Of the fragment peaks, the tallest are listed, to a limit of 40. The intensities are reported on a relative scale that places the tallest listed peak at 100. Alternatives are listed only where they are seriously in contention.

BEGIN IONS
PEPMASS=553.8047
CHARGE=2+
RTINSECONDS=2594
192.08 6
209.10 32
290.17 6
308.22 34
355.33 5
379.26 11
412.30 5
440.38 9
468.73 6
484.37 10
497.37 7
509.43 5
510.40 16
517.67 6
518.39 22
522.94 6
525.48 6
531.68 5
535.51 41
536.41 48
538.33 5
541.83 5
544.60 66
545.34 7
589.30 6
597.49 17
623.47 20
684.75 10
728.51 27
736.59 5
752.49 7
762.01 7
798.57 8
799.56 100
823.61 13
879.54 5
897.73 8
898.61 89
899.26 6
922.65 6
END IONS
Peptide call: AHVAMIEAVR(+10), 99%
Modified residues: a heavy SILAC label on R10 | Formula: C41[13C]6H81N11[15N]4O13S | Calculated mass: 1105.5942 Da | Share of listed intensity explained: 69% | Bond coverage: 9 of 9 | Protein: Arginine--tRNA ligase (argS, A6QER9) | Protein positions: 526-535 | Measured neutral mass: 1105.595 Da
Marked peaks:
  209.10 b2
  290.17 b3-H2O
  308.22 b3
  355.33 y3
  379.26 b4
  484.37 y4
  509.43 y9-H2O++
  510.40 b5
  518.39 y9++
  544.60 parent-H2O++
  597.49 y5
  623.47 b6
  728.51 y6
  752.49 b7
  799.56 y7
  823.61 b8
  898.61 y8
  922.65 b9

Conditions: The biological material was derived from Staphylococcus aureus subsp. aureus str. Newman. enzyme=trypsin. Fragmented by CID. Fragment masses are of low resolution, good to about 0.5 m/z.